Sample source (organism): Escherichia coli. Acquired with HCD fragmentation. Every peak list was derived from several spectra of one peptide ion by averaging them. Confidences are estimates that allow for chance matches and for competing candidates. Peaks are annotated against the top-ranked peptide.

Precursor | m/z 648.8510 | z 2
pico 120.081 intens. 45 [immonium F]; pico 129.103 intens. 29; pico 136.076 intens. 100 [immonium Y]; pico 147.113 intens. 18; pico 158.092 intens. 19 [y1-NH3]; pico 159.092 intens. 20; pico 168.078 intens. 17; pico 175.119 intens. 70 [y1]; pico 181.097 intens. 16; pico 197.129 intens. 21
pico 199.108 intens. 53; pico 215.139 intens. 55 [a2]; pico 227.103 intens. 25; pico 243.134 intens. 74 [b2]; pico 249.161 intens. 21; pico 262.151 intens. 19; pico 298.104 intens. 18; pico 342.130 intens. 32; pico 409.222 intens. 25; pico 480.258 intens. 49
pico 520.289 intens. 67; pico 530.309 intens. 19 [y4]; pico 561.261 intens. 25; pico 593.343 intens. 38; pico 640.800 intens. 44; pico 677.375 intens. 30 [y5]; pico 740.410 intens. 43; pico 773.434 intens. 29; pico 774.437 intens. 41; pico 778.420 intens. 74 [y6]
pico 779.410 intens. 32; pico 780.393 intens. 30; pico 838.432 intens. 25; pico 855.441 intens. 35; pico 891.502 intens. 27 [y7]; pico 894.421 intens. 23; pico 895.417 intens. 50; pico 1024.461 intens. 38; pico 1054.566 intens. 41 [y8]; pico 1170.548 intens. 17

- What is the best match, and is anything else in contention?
  - IEYLTFVQQR: 0.99

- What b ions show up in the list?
  b2.

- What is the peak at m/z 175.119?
  m/z 175.119, ion y1, the last residue (R), charge 1+.

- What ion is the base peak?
  You are looking at immonium Y at m/z 136.076, which corresponds to the immonium ion of tyrosine.